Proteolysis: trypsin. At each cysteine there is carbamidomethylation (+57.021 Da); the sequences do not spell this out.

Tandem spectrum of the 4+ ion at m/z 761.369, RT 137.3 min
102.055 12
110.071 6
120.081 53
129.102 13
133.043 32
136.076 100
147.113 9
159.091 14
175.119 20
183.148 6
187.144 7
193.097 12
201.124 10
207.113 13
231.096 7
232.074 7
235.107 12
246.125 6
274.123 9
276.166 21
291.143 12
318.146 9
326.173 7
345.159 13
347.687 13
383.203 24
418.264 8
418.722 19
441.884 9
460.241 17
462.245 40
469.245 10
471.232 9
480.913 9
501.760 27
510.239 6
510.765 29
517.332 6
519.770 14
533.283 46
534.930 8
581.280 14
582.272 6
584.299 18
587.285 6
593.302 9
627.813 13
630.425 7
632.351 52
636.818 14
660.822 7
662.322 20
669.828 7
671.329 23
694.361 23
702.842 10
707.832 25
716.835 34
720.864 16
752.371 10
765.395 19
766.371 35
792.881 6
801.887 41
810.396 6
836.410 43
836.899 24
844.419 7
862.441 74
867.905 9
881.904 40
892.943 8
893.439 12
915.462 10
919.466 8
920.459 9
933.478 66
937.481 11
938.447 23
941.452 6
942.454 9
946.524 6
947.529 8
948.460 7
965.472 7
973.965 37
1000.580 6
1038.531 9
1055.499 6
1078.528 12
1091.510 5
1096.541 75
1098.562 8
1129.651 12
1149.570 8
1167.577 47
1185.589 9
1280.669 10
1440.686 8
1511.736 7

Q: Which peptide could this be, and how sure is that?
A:
  TRDHAIAATTFSCVACLAYATEVAWTR (secure, 99%)

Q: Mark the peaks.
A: 102.055 (imm. E), 110.071 (imm. H), 120.081 (imm. F), 133.043 (imm. C(cam)), 136.076 (imm. Y), 159.091 (imm. W), 175.119 (y1), 207.113 (int. FS-CO), 231.096 (int. TE), 232.074 (int. AC), 235.107 (int. FS), 246.125 (int. CL-CO), 274.123 (int. CL), 276.166 (y2), 291.143 (b5(2+)), 345.159 (int. ACL), 347.687 (b6(2+)), 383.203 (b7(2+)), 418.722 (b8(2+)), 460.241 (b9-H2O(2+)), 462.245 (y3), 469.245 (b9(2+)), 510.239 (b4), 510.765 (b10-H2O(2+)), 519.770 (b10(2+)), 533.283 (y4), 534.930 (b15(3+)), 581.280 (b5), 584.299 (y10(2+)), 593.302 (b11(2+)), 627.813 (b12-H2O(2+)), 632.351 (y5), 636.818 (b12(2+)), 694.361 (b6), 707.832 (b13-H2O(2+)), 716.835 (b13(2+)), 765.395 (b7), 766.371 (b14(2+)), 792.881 (b15-H2O(2+)), 801.887 (b15(2+)), 862.441 (y7), 881.904 (b16(2+)), 915.462 (y8-H2O), 919.466 (b9-H2O), 920.459 (b9-NH3), 933.478 (y8), 937.481 (b9), 938.447 (b17(2+)), 973.965 (b18(2+)), 1038.531 (b10), 1055.499 (b19(2+)), 1078.528 (y9-H2O), 1096.541 (y9), 1149.570 (y10-H2O), 1167.577 (y10), 1185.589 (b11), 1280.669 (y11), 1440.686 (y12), 1511.736 (y13)

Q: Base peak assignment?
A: At m/z 136.076: imm. Y, corresponding to the immonium ion of tyrosine.

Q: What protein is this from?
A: Myeloid-associated differentiation marker (Myadm, O35682), residues 127 to 153.

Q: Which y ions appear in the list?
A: y1, y2, y3, y4, y5, y7, y8, y9, y10, y11, y12 and y13.

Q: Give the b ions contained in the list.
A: b4, b5, b6, b7, b8, b9, b10, b11, b12, b13, b14, b15, b16, b17, b18 and b19.